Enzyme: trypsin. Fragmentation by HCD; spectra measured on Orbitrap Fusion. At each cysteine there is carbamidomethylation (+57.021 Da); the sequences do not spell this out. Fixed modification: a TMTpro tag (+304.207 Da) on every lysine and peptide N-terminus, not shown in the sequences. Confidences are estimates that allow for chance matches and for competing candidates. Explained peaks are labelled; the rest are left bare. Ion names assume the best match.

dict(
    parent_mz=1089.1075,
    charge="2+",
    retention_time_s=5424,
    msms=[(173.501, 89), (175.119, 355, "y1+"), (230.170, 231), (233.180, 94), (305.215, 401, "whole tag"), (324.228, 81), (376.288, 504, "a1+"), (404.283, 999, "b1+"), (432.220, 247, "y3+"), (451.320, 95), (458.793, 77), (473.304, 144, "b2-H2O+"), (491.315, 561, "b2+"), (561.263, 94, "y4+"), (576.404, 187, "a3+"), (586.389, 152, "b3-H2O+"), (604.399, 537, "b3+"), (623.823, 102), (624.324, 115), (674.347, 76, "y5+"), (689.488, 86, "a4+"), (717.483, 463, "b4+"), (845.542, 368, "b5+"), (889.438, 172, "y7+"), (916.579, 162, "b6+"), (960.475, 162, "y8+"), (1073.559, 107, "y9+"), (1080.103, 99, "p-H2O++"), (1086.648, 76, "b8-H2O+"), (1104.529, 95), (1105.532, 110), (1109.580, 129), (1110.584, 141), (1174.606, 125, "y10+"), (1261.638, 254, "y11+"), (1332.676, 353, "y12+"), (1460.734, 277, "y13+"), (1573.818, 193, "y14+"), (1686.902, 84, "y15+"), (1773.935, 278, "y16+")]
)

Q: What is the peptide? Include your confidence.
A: {"VSLLQASTLASQLEQER": 0.99}

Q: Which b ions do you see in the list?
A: b1, b2, b3, b4, b5 and b6.

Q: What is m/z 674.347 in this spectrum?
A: It is y5+ at m/z 674.347: the last 5 residues (LEQER), charge 1+.

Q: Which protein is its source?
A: Myosin phosphatase Rho interacting protein (Mprip, A0A0G2JUR5), residues 1434 to 1450.